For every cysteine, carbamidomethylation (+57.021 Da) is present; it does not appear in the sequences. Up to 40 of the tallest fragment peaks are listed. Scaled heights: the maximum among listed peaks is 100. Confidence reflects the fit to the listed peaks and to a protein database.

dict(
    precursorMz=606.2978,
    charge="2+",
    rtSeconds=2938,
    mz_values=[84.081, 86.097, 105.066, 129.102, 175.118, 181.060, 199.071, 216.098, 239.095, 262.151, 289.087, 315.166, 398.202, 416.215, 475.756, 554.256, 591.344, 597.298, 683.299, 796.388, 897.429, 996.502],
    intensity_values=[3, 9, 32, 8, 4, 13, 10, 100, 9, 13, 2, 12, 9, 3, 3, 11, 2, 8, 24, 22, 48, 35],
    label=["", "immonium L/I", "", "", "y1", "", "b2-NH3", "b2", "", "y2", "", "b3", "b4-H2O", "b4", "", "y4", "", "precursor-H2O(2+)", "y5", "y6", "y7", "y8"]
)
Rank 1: SQVTIEYESR, probability 99%
Mods: none
Molecular formula: C51H82N14O20
Share of listed intensity explained: 81%
Bonds covered: 7 of 9
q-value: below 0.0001
Organism: Caenorhabditis elegans

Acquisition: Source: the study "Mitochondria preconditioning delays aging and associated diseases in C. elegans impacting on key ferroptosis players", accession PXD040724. Sample organism: Caenorhabditis elegans. Sample conditions: material: whole worms; extract: tryptic digest of worm lysate. Digested with trypsin. Acquisition was done on Q Exactive.